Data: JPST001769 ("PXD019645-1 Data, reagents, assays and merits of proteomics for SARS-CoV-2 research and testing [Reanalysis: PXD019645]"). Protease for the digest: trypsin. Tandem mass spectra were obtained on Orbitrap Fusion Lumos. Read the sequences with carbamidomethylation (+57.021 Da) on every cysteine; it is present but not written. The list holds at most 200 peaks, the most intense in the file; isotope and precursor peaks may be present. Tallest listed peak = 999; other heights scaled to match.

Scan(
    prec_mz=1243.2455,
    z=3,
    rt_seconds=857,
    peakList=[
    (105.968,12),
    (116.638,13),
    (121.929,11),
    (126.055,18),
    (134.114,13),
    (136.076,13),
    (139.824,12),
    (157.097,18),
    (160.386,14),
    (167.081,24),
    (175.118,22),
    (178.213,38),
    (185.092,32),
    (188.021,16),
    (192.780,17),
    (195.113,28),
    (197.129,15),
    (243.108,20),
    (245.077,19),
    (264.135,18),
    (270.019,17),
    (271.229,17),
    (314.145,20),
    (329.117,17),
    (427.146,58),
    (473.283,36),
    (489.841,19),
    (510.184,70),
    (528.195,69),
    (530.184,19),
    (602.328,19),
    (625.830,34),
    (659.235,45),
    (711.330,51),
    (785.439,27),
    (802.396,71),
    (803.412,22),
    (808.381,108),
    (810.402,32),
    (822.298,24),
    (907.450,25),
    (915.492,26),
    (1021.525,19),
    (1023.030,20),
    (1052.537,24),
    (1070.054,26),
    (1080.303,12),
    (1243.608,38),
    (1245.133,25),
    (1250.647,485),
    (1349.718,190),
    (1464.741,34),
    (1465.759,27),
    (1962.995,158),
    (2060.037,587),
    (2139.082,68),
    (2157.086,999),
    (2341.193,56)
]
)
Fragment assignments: 136.076 -> imm. Y; 157.097 -> internal PS-CO; 167.081 -> internal PS-H2O; 175.118 -> y1; 185.092 -> internal PS; 195.113 -> internal PP; 197.129 -> internal VP; 243.108 -> internal NQ; 245.077 -> b2; 314.145 -> internal NQA; 427.146 -> b4-H2O; 473.283 -> y4; 528.195 -> b5-H2O; 602.328 -> y5; 625.830 -> y11^2+; 659.235 -> b6-H2O; 802.396 -> y7; 822.298 -> b7-H2O; 915.492 -> y8; 1021.525 -> y19-H2O^2+; 1052.537 -> y9; 1070.054 -> y20-H2O^2+; 1250.647 -> y11; 1349.718 -> y12; 1464.741 -> y13; 1962.995 -> y18; 2060.037 -> y19; 2139.082 -> y20-H2O; 2157.086 -> y20; 2341.193 -> y22
Peptide matches: {"EDEATMYSNQAFPSPPPSSNLDVPTHLAEELNAR": 0.90}
Theoretical neutral mass: 3726.7108 Da | Error: +1.0 ppm | Bond coverage: 14 of 33 | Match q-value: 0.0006